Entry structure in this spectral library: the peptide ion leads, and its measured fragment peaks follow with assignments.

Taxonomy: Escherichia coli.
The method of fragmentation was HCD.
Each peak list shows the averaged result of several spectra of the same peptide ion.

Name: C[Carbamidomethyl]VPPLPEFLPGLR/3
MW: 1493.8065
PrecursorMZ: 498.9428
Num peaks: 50
120.0811 60 imm F
129.1023 9
130.0862 6
136.0759 15
141.1027 6
143.1178 6
155.0815 9 internal PG
158.0922 6 y1-17
159.0918 7
165.0862 4
173.1278 5
175.1192 25 y1
183.1493 9
187.0895 3
195.1131 9 internal PP
199.1081 18 internal PE-28
215.0855 5
221.6425 11 y4^2
227.1026 29 internal PE
232.1119 37 a2
233.1636 6
260.1066 13 b2
272.1607 8
280.2015 10
288.2006 4 y2
296.1978 7
302.5075 11
309.1985 7
345.2244 10 y3
355.1412 4
357.1587 7 b3
374.1703 11 internal PEF
425.2514 19 y4-17
426.2120 4 a4
442.2780 100 y4
454.2133 8 b4
464.7665 8 y8^2
534.2917 28 internal PPLPE
539.3034 5 a5
555.3626 18 y5
567.2983 17 b5
618.3591 6 y11^2
653.3635 5
681.3591 6 internal PPLPEF
702.4290 39 y6
793.3903 7 b7
813.4559 6 y7-18
831.4735 19 y7
912.4648 4
928.5315 24 y8
How sure: almost certain, 99%

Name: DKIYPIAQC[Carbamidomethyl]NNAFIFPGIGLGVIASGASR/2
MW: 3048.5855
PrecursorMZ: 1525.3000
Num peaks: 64
226.1189 3 b2-18
244.1293 5 b2
262.1513 4 y2
339.2023 6 b3-18
357.2132 6 b3
390.2106 6 y4
407.1929 3
410.2397 3 internal PIAQ
433.2444 3
477.2413 10 y5
492.2811 5 a4
520.2767 12 b4
548.2793 15 y6
661.3636 11 y7
702.4193 3 a6
730.4139 9 b6
801.4539 7 b7
817.4542 13 y9
852.3656 3
869.3931 4
929.5116 6 b8
930.5313 6 y10
987.5606 30 y11
999.4356 3
1016.4598 4
1089.5374 3 b9
1100.6469 4 y12
1112.5195 3
1129.5446 6
1157.6670 7 y13
1203.5790 3 b10
1237.6871 4 y14-17
1254.7172 100 y14
1265.6661 8 y25^2
1277.6083 3
1317.6273 4 b11
1347.2019 5 y26^2
1388.6622 6 b12
1401.7860 60 y15
1467.7772 5 y28^2
1507.7579 4
1508.7368 3
1514.8733 19 y16
1516.2950 4 parent-18^2
1516.7955 16 parent-17^2
1518.7170 4 b13-17
1535.7362 7 b13
1631.7878 4 b14-17
1648.8156 14 b14
1661.9388 17 y17
1732.9756 9 y18
1778.8566 4 b15-17
1795.8882 16 b15
1797.8615 6
1847.0195 6 y19
1847.9991 5 y19 13C
1961.0574 7 y20
2063.0332 4 b18
2121.0906 11 y21
2233.1189 4
2249.1775 9
2250.1284 9
2320.1763 12 y23
2530.2942 13
How sure: almost certain, 99%